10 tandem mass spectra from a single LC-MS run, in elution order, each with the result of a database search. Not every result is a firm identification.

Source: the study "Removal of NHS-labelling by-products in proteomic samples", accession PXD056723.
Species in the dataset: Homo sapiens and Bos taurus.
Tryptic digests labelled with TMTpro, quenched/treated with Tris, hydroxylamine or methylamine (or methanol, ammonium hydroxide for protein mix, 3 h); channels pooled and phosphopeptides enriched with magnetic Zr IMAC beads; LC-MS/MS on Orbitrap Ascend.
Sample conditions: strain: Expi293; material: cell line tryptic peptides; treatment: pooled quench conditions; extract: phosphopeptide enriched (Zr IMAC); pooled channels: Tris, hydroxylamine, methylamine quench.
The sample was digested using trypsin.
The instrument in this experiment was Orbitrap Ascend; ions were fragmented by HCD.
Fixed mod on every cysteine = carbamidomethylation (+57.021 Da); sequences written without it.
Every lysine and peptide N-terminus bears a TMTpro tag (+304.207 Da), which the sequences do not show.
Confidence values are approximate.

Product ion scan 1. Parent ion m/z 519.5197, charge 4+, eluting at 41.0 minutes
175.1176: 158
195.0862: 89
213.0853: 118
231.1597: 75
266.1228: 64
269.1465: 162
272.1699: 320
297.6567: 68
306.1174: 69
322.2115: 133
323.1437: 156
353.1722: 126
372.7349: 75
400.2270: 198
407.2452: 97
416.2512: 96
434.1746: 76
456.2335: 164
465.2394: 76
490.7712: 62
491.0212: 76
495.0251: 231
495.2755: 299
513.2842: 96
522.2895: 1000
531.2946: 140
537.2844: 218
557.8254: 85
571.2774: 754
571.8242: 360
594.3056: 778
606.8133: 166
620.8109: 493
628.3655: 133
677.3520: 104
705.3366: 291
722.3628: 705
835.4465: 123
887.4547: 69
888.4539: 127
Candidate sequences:
* RLS[Phospho]TSPDVIQGHQPR (prob. 0.95)
Fragment ions: 522.29 [b7-H3PO4 2+], 594.31 [y5], 571.28 [b7 2+], 722.36 [y6], 620.81 [b8 2+], 571.82 [b8-H3PO4 2+], 272.17 [y2], 495.28 [prec-H3PO4 4+ isotope], 705.34 [y6-NH3], 495.03 [prec-H3PO4 4+], 537.28 [y4], 400.23 [y3], 456.23 [b5-H2O 2+], 269.15 [y4 2+], 175.12 [y1], 323.14 [int. QGH], 322.21 [b3-H3PO4 2+], 628.37 [b9-H3PO4 2+], 353.17 [y6-NH3 2+], 835.45 [y7], 213.09 [int. PD], 677.35 [b9 2+], 416.25 [b5-H3PO4 2+], 195.09 [int. GH], 465.24 [b5 2+], 231.16 [b1 2+], 372.73 [b4-H3PO4 2+], 297.66 [y5 2+], 266.12 [int. HQ]

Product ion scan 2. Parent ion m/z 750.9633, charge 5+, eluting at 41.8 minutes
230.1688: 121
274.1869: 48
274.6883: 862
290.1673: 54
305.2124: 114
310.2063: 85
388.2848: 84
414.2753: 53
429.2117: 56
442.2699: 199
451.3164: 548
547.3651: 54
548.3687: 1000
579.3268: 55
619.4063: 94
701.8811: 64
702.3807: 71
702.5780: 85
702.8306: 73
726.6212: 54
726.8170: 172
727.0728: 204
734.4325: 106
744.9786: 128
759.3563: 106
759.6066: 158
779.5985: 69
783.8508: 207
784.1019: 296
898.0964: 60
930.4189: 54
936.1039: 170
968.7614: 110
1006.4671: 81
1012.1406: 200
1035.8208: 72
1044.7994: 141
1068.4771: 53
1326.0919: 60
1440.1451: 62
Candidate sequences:
* HHYDSDEKS[Phospho]ETRENGVTDDLDAPK (prob. 0.30)
* HHYDS[Phospho]DEKSETRENGVTDDLDAPK (prob. 0.30)
* HHYDSDEKSETRENGVT[Phospho]DDLDAPK (prob. 0.15)
* HHYDSDEKSET[Phospho]RENGVTDDLDAPK (prob. 0.15)
Fragment ions, assuming the first: 548.37 [y2], 274.69 [y2 2+], 451.32 [y1], 442.27 [b1], 1044.80 [b21 3+], 305.21 [intact tag], 968.76 [b19 3+], 734.43 [y4], 619.41 [y3], 310.21 [y3 2+], 429.21 [b4 2+], 579.33 [b2], 290.17 [b2 2+], 930.42 [b18 3+], 414.28 [a1], 1068.48 [b22 3+]

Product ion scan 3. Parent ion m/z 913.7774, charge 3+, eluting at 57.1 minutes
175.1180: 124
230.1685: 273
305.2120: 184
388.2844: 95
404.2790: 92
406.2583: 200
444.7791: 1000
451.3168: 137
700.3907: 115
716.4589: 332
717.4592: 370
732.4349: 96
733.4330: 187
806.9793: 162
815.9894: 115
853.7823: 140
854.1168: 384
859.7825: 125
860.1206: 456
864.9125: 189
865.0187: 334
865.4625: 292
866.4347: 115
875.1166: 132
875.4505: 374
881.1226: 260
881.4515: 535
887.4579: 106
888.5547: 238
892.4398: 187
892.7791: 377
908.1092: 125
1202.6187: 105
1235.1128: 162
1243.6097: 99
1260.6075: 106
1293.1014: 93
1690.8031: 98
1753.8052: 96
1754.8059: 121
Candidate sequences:
* M[Oxidation]EIGDTLSTAEESS[Phospho]PPKSR (prob. 0.45)
* M[Oxidation]EIGDTLSTAEES[Phospho]SPPKSR (prob. 0.05)
* something unlisted (prob. 0.50)
Fragment ions, assuming the first: 444.78 [y5 2+], 881.45 [prec-H3PO4 3+ isotope], 881.12 [prec-H3PO4 3+], 888.55 [y5], 305.21 [intact tag], 908.11 [prec-NH3 3+], 175.12 [y1], 1754.81 [b14-H3PO4 isotope], 866.43 [b5], 1753.81 [b14-H3PO4]

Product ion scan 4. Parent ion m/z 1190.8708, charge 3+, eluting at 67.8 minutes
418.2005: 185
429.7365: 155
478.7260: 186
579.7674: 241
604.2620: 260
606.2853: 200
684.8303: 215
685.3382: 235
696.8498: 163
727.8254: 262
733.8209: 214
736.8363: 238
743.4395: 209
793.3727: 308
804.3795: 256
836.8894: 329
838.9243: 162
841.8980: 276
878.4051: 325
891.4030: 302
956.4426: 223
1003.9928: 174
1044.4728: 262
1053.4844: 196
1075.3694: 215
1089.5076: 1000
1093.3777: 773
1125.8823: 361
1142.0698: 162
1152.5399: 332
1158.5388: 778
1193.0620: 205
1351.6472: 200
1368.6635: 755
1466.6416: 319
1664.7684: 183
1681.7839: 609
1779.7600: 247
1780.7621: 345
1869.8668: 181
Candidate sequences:
* RNS[Phospho]VDTATSSSLSTPSEPLS[Phospho]PTSSLGEERN (prob. 0.90)
Fragment ions: 1089.51 [y10], 1158.54 [y11-H3PO4], 1368.66 [y13-H3PO4], 1681.78 [y16-H3PO4], 1780.76 [y16 isotope], 836.89 [b13-H2O 2+], 1466.64 [y13], 793.37 [b12-H2O 2+], 891.40 [y8], 1044.47 [b17-NH3 2+], 604.26 [y5], 804.38 [y7], 1779.76 [y16], 579.77 [y11-H3PO4 2+], 736.84 [b11-H2O 2+], 685.34 [y13-H3PO4 2+ isotope], 956.44 [b5], 684.83 [y13-H3PO4 2+], 733.82 [y13 2+], 743.44 [b4-H3PO4], 606.29 [b8-H2O 2+], 478.73 [b5 2+], 418.20 [y3], 1869.87 [y18-H3PO4], 1003.99 [b17-H3PO4 2+], 696.85 [b11-H3PO4 2+], 429.74 [b5-H3PO4 2+]

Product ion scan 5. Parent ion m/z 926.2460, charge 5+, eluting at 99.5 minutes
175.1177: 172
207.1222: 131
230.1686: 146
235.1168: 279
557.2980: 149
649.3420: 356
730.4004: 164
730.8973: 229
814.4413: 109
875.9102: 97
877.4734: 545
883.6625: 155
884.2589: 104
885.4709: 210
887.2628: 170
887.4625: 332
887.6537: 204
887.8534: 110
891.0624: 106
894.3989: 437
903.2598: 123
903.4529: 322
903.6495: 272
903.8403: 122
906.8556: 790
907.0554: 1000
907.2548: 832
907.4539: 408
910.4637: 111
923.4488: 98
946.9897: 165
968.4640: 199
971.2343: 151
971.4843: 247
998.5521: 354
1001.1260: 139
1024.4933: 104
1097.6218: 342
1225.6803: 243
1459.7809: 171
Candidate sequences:
* SSTS[Phospho]PCGTSKS[Phospho]PNREWEVLQPAPHQVITNLPEGVR (prob. 0.35)
* S[Phospho]STSPCGTSKS[Phospho]PNREWEVLQPAPHQVITNLPEGVR (prob. 0.10)
* SS[Phospho]TSPCGTSKS[Phospho]PNREWEVLQPAPHQVITNLPEGVR (prob. 0.10)
* SSTS[Phospho]PCGTS[Phospho]KSPNREWEVLQPAPHQVITNLPEGVR (prob. 0.10)
* something unlisted (prob. 0.35)
Fragment ions, assuming the first: 649.34 [b4-H3PO4], 998.55 [y9], 1097.62 [y10], 1225.68 [y11], 730.90 [y13 2+ isotope], 885.47 [y8], 175.12 [y1], 1459.78 [y13], 730.40 [y13 2+], 557.30 [y5], 814.44 [y15 2+], 875.91 [b11-H3PO4 2+]

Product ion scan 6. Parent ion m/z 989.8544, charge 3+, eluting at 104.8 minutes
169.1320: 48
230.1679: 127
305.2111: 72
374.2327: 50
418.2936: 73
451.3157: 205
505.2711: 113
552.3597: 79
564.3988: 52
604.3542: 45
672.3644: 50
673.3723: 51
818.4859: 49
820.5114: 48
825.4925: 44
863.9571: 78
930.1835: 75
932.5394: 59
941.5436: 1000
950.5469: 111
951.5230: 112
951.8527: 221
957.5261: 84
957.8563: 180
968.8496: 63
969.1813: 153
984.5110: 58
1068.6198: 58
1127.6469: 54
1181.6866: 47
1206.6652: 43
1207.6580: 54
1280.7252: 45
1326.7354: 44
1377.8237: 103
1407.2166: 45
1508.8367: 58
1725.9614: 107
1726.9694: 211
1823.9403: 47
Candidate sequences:
* LGELTM[Oxidation]QLHPVADSS[Phospho]PAGAQIK (prob. 0.65)
* LGELTM[Oxidation]QLHPVADS[Phospho]SPAGAQIK (prob. 0.25)
Fragment ions, assuming the first: 451.32 [y1], 418.29 [b1], 305.21 [intact tag], 1207.66 [b8 isotope], 564.40 [y2], 672.36 [b9 2+], 818.49 [b5], 820.51 [y5], 604.35 [b3], 1206.67 [b8]

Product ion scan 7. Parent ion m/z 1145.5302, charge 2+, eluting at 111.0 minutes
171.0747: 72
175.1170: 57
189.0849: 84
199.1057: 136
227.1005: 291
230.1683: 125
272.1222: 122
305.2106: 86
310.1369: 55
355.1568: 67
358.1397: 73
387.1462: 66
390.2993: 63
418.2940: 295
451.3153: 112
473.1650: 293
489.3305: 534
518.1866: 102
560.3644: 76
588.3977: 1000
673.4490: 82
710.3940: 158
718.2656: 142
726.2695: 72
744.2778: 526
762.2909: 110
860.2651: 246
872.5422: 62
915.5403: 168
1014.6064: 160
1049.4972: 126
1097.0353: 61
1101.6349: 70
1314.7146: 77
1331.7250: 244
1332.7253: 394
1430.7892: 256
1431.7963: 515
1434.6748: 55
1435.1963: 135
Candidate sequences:
* LAVPTEVSTEVPEMDTS[Phospho]T (prob. 0.60)
* LAVPTEVSTEVPEMDT[Phospho]ST (prob. 0.35)
Fragment ions, assuming the first: 588.40 [b3], 489.33 [b2], 1332.73 [b10 isotope], 418.29 [b1], 473.17 [int. PEMD], 227.10 [int. PE], 1430.79 [b11], 860.27 [y7], 1331.73 [b10], 915.54 [b6], 1014.61 [b7], 199.11 [int. PT], 762.29 [y7-H3PO4], 305.21 [intact tag], 189.08 [y2-H3PO4], 358.14 [int. PEM], 1101.63 [b8], 390.30 [a1]

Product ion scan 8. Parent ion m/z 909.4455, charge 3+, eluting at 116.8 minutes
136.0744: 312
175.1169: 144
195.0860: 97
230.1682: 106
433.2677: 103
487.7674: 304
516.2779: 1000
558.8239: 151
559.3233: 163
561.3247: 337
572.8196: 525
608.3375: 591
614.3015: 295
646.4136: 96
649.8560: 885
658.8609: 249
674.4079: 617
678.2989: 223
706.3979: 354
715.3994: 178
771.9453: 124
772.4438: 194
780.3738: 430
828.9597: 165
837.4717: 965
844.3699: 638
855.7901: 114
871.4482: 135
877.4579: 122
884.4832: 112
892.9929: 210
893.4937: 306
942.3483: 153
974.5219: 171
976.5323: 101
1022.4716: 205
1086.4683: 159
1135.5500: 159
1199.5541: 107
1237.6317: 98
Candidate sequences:
* QGAIYHGLATLLNQPS[Phospho]PM[Oxidation]MQR (prob. 0.55)
* QGAIYHGLATLLNQPS[Phospho]PMM[Oxidation]QR (prob. 0.40)
Fragment ions, assuming the first: 516.28 [b7 2+], 837.47 [b5], 649.86 [b10-H2O 2+], 844.37 [y7-H3PO4], 674.41 [b4], 608.34 [b9 2+], 572.82 [b8 2+], 706.40 [b11-H2O 2+], 561.32 [b3], 136.07 [imm. Y], 893.49 [b14 2+ isotope], 487.77 [b6 2+], 614.30 [y5-CH4SO], 658.86 [b10 2+], 678.30 [y5], 892.99 [b14 2+], 772.44 [b12 2+ isotope], 715.40 [b11 2+], 974.52 [b6], 828.96 [b13 2+], 1086.47 [y9-H3PO4], 942.35 [y7], 175.12 [y1], 771.95 [b12 2+], 884.48 [b14-NH3 2+], 1199.55 [y10-H3PO4], 433.27 [b1], 195.09 [int. HG], 646.41 [a4]

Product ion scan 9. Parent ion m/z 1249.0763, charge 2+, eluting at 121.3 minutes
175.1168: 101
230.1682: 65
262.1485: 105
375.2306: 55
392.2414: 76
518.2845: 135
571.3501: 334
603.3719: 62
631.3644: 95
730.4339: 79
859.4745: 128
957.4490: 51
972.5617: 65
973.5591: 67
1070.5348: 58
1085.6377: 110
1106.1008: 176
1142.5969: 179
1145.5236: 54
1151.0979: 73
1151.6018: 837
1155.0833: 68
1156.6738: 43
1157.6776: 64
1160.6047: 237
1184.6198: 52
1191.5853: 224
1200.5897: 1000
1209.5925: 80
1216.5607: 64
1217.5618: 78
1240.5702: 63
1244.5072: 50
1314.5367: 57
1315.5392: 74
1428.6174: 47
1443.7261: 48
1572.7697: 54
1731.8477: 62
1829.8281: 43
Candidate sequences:
* SGS[Phospho]IVELIAGGGSSCS[Phospho]PVLSR (prob. 0.70)
* SGS[Phospho]IVELIAGGGSS[Phospho]CSPVLSR (prob. 0.10)
* SGS[Phospho]IVELIAGGGS[Phospho]SCSPVLSR (prob. 0.10)
Fragment ions, assuming the first: 571.35 [y5], 518.28 [b3-H3PO4], 859.47 [b6-H3PO4], 1085.64 [b8-H3PO4], 262.15 [y2], 175.12 [y1], 631.36 [b4-H3PO4], 730.43 [b5-H3PO4], 1217.56 [y13-H3PO4 isotope], 392.24 [b1], 1315.54 [y13 isotope], 973.56 [b7-H3PO4 isotope], 972.56 [b7-H3PO4], 1216.56 [y13-H3PO4], 1240.57 [prec-NH3 2+], 1070.53 [b7], 1314.54 [y13], 375.23 [y3], 1145.52 [y12-H3PO4], 957.45 [b6], 1156.67 [b9-H3PO4]

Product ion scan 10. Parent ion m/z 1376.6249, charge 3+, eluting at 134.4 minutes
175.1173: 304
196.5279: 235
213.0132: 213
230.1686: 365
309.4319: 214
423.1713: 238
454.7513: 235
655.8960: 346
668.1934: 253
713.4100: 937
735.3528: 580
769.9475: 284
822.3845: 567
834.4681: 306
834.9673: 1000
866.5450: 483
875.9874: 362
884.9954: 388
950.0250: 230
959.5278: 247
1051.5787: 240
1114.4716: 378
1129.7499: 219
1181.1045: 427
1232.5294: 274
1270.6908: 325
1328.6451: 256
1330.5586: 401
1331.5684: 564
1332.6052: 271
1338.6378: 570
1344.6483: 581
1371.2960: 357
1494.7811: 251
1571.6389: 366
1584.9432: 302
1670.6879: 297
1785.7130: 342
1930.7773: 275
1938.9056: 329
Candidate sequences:
* EKPSFIDLETFNAGSDVGS[Phospho]DSEYESPFMGGAR (prob. 0.85)
* something unlisted (prob. 0.15)
Fragment ions: 713.41 [b7 2+], 735.35 [y7], 822.38 [y8], 1331.57 [y12 isotope], 866.55 [b2], 1330.56 [y12], 885.00 [b10 2+], 1571.64 [y15-H3PO4], 875.99 [b10-H2O 2+], 655.90 [b6 2+], 1785.71 [y17-H3PO4], 834.47 [b9 2+], 175.12 [y1], 1670.69 [y16-H3PO4], 769.95 [b8 2+], 950.03 [b11-NH3 2+]